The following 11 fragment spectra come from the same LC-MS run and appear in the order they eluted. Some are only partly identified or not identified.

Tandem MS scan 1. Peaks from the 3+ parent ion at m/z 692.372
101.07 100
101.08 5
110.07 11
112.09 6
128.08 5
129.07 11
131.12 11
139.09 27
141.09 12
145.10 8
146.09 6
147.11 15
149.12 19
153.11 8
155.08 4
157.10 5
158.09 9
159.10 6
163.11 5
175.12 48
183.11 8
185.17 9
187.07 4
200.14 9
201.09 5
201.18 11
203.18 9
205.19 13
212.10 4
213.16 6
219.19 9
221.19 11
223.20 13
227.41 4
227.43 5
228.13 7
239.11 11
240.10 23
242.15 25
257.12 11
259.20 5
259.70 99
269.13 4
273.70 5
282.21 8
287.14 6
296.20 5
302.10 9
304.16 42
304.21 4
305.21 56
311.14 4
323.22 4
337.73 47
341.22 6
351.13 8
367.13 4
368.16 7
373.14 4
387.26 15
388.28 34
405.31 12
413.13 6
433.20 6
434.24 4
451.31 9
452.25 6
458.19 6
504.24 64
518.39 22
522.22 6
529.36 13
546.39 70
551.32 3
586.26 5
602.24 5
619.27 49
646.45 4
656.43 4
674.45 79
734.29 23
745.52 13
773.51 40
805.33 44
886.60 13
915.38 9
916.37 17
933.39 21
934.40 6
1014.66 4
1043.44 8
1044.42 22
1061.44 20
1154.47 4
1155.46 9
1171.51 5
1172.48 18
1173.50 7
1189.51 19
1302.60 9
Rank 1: K[iTRAQ8plex]IQVLQQQADDAEER, fairly high, 85% or [iTRAQ8plex]-KIQVLQQQADDAEER, very low, 10%
Positional isomers that this scan does not fully resolve.
Observed mass: 2074.094 Da
Peak identities, assuming the first:
imm Q	101.07
imm R-NH3	112.09
y1-NH3	158.09
y1	175.12
VL-CO internal	185.17
AD internal	187.07
QV-CO internal	200.14
AE internal	201.09
VL internal	213.16
QV internal	228.13
IQ internal	242.15
QQ internal	257.12
b2^2	273.70
y2-NH3	287.14
ADD internal	302.10
y2	304.16
b3^2	337.73
IQV internal	341.22
b4^2	387.26
a1	405.31
y3	433.20
y8-H2O^2	458.19
y4	504.24
a2	518.39
y9-H2O^2	522.22
b2-NH3	529.36
b2	546.39
y10-H2O^2	586.26
y5-NH3	602.24
y5	619.27
a3	646.45
b3-H2O	656.43
b3	674.45
y6	734.29
a4	745.52
b4	773.51
y7	805.33
b5	886.60
y8-H2O	915.38
y8-NH3	916.37
y8	933.39
b6	1014.66
y9-H2O	1043.44
y9-NH3	1044.42
y9	1061.44
y10-H2O	1171.51
y10-NH3	1172.48
y10	1189.51
y11	1302.60

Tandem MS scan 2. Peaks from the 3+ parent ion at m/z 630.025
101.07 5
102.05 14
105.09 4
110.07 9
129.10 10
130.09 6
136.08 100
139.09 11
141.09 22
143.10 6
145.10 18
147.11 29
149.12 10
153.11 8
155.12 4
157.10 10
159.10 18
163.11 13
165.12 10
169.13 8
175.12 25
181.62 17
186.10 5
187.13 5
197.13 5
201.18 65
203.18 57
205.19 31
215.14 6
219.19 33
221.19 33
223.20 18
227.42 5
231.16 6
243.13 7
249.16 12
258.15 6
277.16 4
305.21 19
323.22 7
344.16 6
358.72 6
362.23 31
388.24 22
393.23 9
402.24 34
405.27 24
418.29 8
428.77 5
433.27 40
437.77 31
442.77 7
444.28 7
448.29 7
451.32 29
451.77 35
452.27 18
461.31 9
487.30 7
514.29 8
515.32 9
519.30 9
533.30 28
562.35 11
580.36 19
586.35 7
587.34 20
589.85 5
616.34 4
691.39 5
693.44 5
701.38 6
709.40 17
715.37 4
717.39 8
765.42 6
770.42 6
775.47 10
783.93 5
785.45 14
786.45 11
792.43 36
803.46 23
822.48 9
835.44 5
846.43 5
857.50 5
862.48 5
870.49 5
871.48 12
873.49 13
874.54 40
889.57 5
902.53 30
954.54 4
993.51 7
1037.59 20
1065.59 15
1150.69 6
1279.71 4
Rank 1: [iTRAQ8plex]-RAPSSVYLEEK[iTRAQ8plex] selected as M+1, fairly high, 90%
Observed mass: 1887.053 Da (M+1 peak)
Peak identities:
imm E	102.05
imm Y	136.08
b1^2	231.16
whole tag	305.21
b4^2	358.72
b5-H2O^2	393.23
b5^2	402.24
b6-H2O^2	442.77
y1	451.32
b6^2	451.77
b1	461.31
b2-NH3	515.32
b7^2	533.30
y2-H2O	562.35
y2	580.36
b8^2	589.85
y3-H2O	691.39
y3	709.40
a5	775.47
b5-H2O	785.45
b5-NH3	786.45
b5	803.46
y4	822.48
a6	874.54
b6	902.53
a7	1037.59
b7	1065.59

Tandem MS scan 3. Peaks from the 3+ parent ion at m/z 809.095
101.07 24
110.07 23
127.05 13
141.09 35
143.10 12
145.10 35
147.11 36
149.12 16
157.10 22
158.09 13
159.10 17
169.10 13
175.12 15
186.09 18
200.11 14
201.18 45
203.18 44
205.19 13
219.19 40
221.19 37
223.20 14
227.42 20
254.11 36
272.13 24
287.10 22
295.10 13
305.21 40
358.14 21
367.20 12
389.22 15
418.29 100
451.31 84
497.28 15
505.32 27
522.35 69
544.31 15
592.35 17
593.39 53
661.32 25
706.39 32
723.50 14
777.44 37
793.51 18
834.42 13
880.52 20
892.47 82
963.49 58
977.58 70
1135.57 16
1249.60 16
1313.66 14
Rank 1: [iTRAQ8plex]-LSSNADAN[Deamidated]GNAQPSSLAAK[iTRAQ8plex], low, 60% or [iTRAQ8plex]-LSSNADANGN[Deamidated]AQPSSLAAK[iTRAQ8plex], very low, 30%
Observed mass: 2424.263 Da
Peak identities, assuming the first:
imm Q	101.07
N[Deamidated]GN internal	287.10
whole tag	305.21
b1	418.29
y1	451.31
b2	505.32
y2	522.35
y8-H2O^2	544.31
b3	592.35
y3	593.39
b4	706.39
b5	777.44
y5	793.51
y6	880.52
b6	892.47
b7	963.49
y7	977.58
b9	1135.57
b10	1249.60

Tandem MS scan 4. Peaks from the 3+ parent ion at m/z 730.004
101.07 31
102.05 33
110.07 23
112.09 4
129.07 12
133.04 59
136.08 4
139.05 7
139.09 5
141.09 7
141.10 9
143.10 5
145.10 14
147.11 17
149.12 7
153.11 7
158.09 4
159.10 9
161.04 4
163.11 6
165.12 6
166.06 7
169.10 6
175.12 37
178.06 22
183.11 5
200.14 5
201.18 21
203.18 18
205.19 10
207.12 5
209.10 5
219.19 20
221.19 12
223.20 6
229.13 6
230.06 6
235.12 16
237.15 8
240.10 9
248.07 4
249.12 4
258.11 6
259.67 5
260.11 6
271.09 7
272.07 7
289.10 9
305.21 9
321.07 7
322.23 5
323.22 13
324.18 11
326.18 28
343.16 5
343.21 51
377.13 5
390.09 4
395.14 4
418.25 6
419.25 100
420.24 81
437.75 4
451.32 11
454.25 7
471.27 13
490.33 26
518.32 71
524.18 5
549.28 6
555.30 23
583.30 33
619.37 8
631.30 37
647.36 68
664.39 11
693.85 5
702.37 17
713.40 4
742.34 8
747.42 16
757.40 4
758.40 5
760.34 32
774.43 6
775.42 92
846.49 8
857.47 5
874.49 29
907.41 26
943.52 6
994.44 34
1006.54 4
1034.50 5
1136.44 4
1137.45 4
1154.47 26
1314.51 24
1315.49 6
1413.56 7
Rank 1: [iTRAQ8plex]-NVEQVC[Carbamidomethyl]C[Carbamidomethyl]SFEC[Carbamidomethyl]QPAR, high, 99%
Protein match: Collagen type VI alpha 2 chain (COL6A2, A0A8C2P5N3)
Observed mass: 2186.990 Da
Peptide ends: one end was not made by the enzyme
Peak identities:
imm Q	101.07
imm E	102.05
imm R-NH3	112.09
imm C(cam)	133.04
PA-CO internal	141.10
y1-NH3	158.09
PA internal	169.10
y1	175.12
y2-NH3	229.13
C[Carbamidomethyl]S-H2O internal	230.06
EQ-H2O internal	240.10
C[Carbamidomethyl]S internal	248.07
EQ internal	258.11
C[Carbamidomethyl]Q internal	289.10
whole tag	305.21
y3-NH3	326.18
y3	343.21
C[Carbamidomethyl]SF internal	395.14
b1	419.25
y4-NH3	454.25
y4	471.27
a2	490.33
b2	518.32
C[Carbamidomethyl]SFE internal	524.18
a3	619.37
y5	631.30
b3	647.36
y6-H2O	742.34
a4	747.42
b4-NH3	758.40
y6	760.34
b4	775.42
a5	846.49
b5-NH3	857.47
b5	874.49
y7	907.41
y8	994.44
b6	1034.50
y9-NH3	1137.45
y9	1154.47
y10	1314.51
y11	1413.56

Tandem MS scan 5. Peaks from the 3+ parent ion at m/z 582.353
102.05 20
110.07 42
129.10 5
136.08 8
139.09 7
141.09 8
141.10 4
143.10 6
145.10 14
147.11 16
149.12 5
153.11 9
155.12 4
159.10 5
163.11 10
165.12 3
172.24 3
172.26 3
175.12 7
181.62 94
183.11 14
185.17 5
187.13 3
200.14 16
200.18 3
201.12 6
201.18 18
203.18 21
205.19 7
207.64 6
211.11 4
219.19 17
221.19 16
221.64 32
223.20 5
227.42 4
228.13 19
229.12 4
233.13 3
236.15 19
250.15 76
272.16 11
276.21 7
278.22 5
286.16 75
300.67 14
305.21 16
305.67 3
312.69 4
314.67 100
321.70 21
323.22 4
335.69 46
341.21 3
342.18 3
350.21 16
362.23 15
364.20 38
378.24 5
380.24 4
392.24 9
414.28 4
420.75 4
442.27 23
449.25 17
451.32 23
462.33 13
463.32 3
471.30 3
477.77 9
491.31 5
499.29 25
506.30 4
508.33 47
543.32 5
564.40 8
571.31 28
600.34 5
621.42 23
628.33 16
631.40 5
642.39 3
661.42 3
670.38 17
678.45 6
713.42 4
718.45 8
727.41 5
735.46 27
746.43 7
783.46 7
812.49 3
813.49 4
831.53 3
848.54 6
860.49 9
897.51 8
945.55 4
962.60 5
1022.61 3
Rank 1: no confident match
Observed mass: 1744.037 Da

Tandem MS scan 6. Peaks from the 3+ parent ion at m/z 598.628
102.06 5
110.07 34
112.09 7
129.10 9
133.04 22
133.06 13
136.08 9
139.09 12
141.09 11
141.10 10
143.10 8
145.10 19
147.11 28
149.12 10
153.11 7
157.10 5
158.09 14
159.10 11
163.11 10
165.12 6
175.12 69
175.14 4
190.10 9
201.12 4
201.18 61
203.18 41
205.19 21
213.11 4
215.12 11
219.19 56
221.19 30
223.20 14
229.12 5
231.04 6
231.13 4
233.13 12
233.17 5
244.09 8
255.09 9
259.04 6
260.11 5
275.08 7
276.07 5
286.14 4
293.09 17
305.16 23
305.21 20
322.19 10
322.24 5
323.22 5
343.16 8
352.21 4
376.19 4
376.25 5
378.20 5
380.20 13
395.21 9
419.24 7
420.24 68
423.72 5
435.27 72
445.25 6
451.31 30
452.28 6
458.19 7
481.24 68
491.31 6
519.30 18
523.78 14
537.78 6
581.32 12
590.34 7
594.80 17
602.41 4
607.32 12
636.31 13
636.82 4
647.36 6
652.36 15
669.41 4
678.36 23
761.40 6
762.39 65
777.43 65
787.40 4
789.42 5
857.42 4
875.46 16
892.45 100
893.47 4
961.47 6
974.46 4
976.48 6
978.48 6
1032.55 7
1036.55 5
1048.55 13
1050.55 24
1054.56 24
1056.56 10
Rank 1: [iTRAQ8plex]-FEAHGDINTIVC[Carbamidomethyl]N, fairly high, 90%
Observed mass: 1792.862 Da
Peptide ends: one end was not made by the enzyme
Peak identities:
imm E	102.06
imm H	110.07
imm C(cam)	133.04
y1	133.06
y2-H2O	275.08
y2-NH3	276.07
y2	293.09
whole tag	305.21
b4^2	395.21
b5^2	423.72
b1	452.28
b6^2	481.24
b7^2	537.78
b2	581.32
b8^2	594.80
b9-H2O^2	636.31
b3	652.36
b4	789.42
b6	961.47

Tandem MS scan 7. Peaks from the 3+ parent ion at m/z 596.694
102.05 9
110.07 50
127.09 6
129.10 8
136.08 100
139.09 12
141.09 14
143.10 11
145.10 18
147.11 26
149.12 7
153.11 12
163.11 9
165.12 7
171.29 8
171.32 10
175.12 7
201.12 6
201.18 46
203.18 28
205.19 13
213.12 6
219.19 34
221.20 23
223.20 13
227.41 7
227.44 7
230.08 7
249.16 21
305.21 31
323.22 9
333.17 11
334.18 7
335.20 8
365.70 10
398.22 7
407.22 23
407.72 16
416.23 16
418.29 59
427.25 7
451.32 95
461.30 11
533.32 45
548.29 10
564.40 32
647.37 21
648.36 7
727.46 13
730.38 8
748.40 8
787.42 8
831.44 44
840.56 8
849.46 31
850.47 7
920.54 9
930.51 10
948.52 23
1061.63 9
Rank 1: [iTRAQ8plex]-LN[Deamidated]NTTVLYLK[iTRAQ8plex], high, 98%
Observed mass: 1787.060 Da
Peak identities:
imm Y	136.08
TV internal	201.12
N[Deamidated]N internal	230.08
whole tag	305.21
b1	418.29
y1	451.32
b2	533.32
y2	564.40
b3	647.37
y3	727.46
b4-H2O	730.38
b4	748.40
b5-H2O	831.44
y4	840.56
b5	849.46
b6-H2O	930.51
b6	948.52
b7	1061.63

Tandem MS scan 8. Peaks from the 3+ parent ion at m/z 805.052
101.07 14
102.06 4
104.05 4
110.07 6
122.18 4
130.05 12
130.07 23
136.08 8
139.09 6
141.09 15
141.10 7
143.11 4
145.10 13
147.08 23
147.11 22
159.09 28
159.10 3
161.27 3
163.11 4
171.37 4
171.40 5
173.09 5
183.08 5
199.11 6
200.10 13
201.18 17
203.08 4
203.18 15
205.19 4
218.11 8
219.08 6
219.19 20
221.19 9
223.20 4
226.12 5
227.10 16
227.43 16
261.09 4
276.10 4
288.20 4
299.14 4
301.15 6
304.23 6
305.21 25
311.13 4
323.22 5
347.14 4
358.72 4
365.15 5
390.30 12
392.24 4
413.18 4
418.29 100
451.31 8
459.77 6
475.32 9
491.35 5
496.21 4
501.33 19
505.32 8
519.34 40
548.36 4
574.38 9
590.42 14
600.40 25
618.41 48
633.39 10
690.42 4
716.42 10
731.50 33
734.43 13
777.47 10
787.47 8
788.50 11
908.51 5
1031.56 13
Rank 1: [iTRAQ8plex]-ISQTAPEWTAQAMEAQM[Oxidation]AQ selected as M+1, medium, 70% or [iTRAQ8plex]-ISQTAPEWTAQAM[Oxidation]EAQMAQ selected as M+1, very low, 10% or something else, very low, 20%
Positional isomers that this scan does not fully resolve.
Observed mass: 2412.134 Da (M+1 peak)
Peak identities, assuming the first:
imm Q	101.07
imm E	102.06
imm M	104.05
y1-NH3	130.05
y1	147.08
imm W	159.09
y2-H2O	200.10
y2	218.11
whole tag	305.21
y3	365.15
a1	390.30
PEW internal	413.18
b1	418.29
b2	505.32
b3	633.39
b4-H2O	716.42
b4	734.43
b5-H2O	787.47
b7	1031.56

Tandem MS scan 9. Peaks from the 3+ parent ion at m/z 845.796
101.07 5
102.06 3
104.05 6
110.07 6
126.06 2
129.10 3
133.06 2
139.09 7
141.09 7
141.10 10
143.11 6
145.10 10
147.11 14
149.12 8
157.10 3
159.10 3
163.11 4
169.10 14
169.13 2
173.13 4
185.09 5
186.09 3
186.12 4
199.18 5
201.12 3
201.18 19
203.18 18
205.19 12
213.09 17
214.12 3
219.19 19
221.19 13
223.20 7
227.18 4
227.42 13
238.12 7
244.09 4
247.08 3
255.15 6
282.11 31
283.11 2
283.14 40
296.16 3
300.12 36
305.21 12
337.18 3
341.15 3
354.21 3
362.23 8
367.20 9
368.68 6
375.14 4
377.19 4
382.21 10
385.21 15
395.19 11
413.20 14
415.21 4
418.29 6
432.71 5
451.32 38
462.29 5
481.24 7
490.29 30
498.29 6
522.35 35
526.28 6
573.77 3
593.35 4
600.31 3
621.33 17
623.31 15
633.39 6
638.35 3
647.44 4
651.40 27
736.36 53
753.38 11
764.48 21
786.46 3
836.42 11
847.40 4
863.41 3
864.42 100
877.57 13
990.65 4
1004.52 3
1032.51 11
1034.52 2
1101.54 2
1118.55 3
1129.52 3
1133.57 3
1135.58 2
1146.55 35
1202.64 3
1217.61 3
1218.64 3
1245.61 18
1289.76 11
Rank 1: [iTRAQ8plex]-GQMDQPANVPDSILLEAK[iTRAQ8plex] selected as M+1, high, 99%
Observed mass: 2534.366 Da (M+1 peak)
Peak identities:
imm Q	101.07
imm E	102.06
imm M	104.05
PA-CO internal	141.10
PA internal	169.10
SI-CO internal	173.13
PD-CO internal	185.09
AN internal	186.09
NV-CO internal	186.12
IL-CO internal	199.18
SI internal	201.12
PD internal	213.09
NV internal	214.12
IL internal	227.18
DQ internal	244.09
PDS-H2O internal	282.11
PAN internal	283.14
PDS internal	300.12
b1	362.23
PANV internal	382.21
PDSI internal	413.20
y1	451.32
a2	462.29
b2	490.29
y2	522.35
PDSIL internal	526.28
a3	593.35
b3	621.33
y3-H2O	633.39
y3	651.40
b4	736.36
y4	764.48
a5	836.42
b5-NH3	847.40
b5	864.42
y5	877.57
y6	990.65
b7	1032.51
a8	1118.55
b8-NH3	1129.52
b8	1146.55
a9	1217.61
b9	1245.61
y9	1289.76

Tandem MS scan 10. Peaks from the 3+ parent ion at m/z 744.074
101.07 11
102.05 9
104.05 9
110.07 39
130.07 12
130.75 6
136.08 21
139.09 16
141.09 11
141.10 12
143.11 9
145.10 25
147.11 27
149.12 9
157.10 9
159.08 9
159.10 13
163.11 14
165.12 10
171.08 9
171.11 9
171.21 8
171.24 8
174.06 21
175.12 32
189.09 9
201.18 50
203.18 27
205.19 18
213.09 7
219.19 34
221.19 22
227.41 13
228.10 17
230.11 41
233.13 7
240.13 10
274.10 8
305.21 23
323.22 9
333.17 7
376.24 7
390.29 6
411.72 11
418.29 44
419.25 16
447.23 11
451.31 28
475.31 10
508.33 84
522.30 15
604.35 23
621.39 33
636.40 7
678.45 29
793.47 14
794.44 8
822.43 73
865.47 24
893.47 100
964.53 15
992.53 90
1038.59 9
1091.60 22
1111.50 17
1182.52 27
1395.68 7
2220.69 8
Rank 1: [iTRAQ8plex]-LGEW[Dioxidation]AVVTGSTDGIGK[iTRAQ8plex], fairly high, 90%
Observed mass: 2229.200 Da
Peak identities:
imm E	102.05
TDG internal	274.10
whole tag	305.21
a1	390.29
b1	418.29
y1	451.31
b2	475.31
y2	508.33
b3	604.35
y4	678.45
y5	793.47
b4	822.43
a5	865.47
b5	893.47
y7-NH3	964.53
b6	992.53
y8	1038.59
b7	1091.60

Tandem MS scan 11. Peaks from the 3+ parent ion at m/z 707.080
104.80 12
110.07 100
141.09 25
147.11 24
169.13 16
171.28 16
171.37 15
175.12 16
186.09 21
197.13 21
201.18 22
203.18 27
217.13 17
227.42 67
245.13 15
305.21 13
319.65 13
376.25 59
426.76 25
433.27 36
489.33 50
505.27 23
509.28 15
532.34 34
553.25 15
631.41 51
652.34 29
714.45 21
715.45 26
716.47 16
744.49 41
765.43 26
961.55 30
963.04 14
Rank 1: [iTRAQ8plex]-QVVLVGQEPVLFSGSVR selected as M+1, high, 99%
Observed mass: 2118.218 Da (M+1 peak)
Peak identities:
y1	175.12
b1	433.27
y5	505.27
b2	532.34
b3	631.41
y6	652.34
b4	744.49
y7	765.43
y9	961.55

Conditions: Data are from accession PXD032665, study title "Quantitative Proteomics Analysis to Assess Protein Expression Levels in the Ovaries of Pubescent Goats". Sample source (organism): Capra hircus. Experimental condition: strain: Anhui white goat; material: ovary; itraq mix: prepubertal and pubertal ovaries. Protease for the digest: trypsin. Data acquired on Q Exactive HF.